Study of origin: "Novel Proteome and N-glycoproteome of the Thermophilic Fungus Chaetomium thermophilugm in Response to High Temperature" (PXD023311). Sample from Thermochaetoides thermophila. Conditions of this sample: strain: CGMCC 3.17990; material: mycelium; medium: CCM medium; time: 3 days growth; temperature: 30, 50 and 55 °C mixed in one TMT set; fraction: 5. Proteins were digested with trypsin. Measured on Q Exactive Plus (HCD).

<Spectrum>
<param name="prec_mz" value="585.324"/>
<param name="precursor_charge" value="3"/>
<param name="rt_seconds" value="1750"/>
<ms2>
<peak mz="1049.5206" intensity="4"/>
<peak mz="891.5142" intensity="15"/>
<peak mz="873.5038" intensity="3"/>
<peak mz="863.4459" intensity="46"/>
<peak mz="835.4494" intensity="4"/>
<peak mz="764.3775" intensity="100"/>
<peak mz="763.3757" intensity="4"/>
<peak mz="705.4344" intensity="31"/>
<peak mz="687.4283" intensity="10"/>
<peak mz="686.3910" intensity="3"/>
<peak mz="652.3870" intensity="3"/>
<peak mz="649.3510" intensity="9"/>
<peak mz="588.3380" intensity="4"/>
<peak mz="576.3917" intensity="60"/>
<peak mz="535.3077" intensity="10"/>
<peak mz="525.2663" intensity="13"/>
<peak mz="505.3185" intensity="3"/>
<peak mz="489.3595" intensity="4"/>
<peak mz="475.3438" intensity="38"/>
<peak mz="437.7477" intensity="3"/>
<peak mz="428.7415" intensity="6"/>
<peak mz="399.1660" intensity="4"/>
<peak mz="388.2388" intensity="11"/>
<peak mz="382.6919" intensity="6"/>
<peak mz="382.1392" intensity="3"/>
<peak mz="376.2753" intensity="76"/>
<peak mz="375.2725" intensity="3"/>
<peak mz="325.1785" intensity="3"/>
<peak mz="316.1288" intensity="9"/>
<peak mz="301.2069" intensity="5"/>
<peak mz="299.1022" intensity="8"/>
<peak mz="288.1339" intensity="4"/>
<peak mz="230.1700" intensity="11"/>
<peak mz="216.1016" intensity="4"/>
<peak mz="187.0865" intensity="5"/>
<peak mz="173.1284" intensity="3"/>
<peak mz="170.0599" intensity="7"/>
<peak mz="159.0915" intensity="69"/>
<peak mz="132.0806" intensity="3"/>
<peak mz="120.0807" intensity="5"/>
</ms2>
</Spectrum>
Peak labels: y1 +K[TMT6plex] at 376.2753; y2 +V at 475.3438; y3 +T at 576.3917; y4 +E at 705.4344; y5 +W at 891.5142; b1 +[TMT6plex]-A at 301.2069; b2 +S at 388.2388; b3 +F at 535.3077; b4 +N at 649.3510; b5 +D at 764.3775; b6 +V at 863.4459; b7 +W at 1049.5206; y4-H2O at 687.4283; y5-H2O at 873.5038; y5-NH3^2+ at 437.7477; a6 at 835.4494; internal WE-CO at 288.1339; internal WE at 316.1288; F immonium at 120.0807; W immonium at 159.0915; cleaved tag at 230.1700
Candidate: [TMT6plex]-ASFNDVWETVK[TMT6plex]
Confidence: probable
Modified residues: a TMT 6/10/11-plex tag on the N-terminus and a TMT 6/10/11-plex tag on K11 | Elemental formula: C75[13C]8H126N16[15N]2O23 | Calculated mass: 1752.9452 Da | Cleavages seen: 10 of 10 | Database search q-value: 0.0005 | Observed mass: 1752.950 Da